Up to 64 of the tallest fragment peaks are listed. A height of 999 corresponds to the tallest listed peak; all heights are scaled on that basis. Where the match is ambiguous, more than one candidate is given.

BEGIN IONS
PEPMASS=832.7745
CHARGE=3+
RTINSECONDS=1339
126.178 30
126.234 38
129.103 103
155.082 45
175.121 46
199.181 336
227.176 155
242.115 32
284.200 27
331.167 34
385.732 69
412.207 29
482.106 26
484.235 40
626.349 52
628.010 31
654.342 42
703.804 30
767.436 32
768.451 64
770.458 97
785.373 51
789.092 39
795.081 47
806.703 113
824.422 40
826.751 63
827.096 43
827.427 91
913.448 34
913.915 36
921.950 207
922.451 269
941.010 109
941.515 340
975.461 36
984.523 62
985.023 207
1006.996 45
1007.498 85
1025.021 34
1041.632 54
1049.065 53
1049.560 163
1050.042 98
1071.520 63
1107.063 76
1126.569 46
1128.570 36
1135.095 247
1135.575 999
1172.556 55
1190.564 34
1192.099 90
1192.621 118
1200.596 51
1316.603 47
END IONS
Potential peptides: unknown
Measured neutral mass: 2495.302 Da

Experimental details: The sample derives from Acididesulfobacillus acetoxydans. Experimental condition: strain: DSM 29876; material: cells; medium: anoxic basal medium with glycerol and yeast extract; time: mid-exponential phase; treatment: nitrate as electron acceptor (20 mM nitrate). For digestion, trypsin was used. Instrument = Orbitrap Exploris 480; fragmentation = HCD.